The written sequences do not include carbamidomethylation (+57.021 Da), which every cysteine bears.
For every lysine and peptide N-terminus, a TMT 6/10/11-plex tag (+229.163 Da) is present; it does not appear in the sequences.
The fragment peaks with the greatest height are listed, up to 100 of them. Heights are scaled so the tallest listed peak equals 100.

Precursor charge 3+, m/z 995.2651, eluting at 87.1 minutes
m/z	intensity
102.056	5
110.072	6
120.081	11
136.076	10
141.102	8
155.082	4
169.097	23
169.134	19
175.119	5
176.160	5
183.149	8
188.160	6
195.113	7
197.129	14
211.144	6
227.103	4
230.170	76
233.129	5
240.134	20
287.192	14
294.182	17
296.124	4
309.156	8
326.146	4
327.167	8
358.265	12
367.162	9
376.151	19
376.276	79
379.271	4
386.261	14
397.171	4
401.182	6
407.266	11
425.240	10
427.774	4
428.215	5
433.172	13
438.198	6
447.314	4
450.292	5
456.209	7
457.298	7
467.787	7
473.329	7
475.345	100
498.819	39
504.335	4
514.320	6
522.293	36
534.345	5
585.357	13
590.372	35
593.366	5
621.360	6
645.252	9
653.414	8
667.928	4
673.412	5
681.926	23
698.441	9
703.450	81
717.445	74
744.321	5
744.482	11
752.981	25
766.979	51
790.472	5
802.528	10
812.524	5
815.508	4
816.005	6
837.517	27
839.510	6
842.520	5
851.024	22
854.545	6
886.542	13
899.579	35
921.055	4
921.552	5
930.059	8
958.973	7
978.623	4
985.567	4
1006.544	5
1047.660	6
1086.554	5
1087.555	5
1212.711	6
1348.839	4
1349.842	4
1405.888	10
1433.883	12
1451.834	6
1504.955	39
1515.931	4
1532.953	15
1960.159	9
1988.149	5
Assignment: GVAGALRPLLQGAVPAASEPPVLDVK (0.99)
Formula: C130[13C]8H233N33[15N]2O37; Calculated monoisotopic mass: 2982.7636 Da; Intensity explained: 81%; Protein: Cytochrome b-c1 complex subunit Rieske, mitochondrial (Uqcrfs1, Q9CR68); Protein positions: 21-46; Taxon: Mus musculus
Fragment annotation: y1 at 376.28; y2 at 475.35; y3 at 590.37; y4 at 703.45; y5 at 802.53; y6 at 899.58; y6++ at 450.29; y7++ at 498.82; y9 at 1212.71; y12 at 1451.83; b1 at 287.19; b2 at 386.26; b3 at 457.30; b4 at 514.32; b5 at 585.36; b6 at 698.44; b7 at 854.55; b7++ at 427.77; b11++ at 653.41; b12++ at 681.93; b13 at 1433.88; b13++ at 717.45; b14 at 1532.95; b14++ at 766.98; b15++ at 815.51; b16++ at 851.02; b17++ at 886.54; b18++ at 930.06; b19 at 1988.15; y7-H2O at 978.62; b7-NH3 at 837.52; b8-NH3++ at 467.79; b9-NH3 at 1047.66; b12-NH3++ at 673.41; b14-NH3 at 1515.93; b18-H2O++ at 921.06; b18-NH3++ at 921.55; b19-H2O++ at 985.57; a2 at 358.27; a13 at 1405.89; a14 at 1504.96; a19 at 1960.16; PA-CO internal at 141.10; PA internal at 169.10; VP-CO internal at 169.13; PL-CO internal at 183.15; PP internal at 195.11; VP internal at 197.13; PL internal at 211.14; EP internal at 227.10; PAA internal at 240.13; PPV internal at 294.18; PAAS internal at 327.17; PPVL internal at 407.27; PVLD internal at 425.24; PAASE internal at 456.21; PPVLD internal at 522.29; PPVLDV internal at 621.36; imm(E) at 102.06; cleaved tag at 230.17; b15++ isotope at 816.01

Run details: Sample organism: Mus musculus. Recorded for this sample: material: skeletal muscle. The proteins had been digested by trypsin. MS used: Q Exactive HF.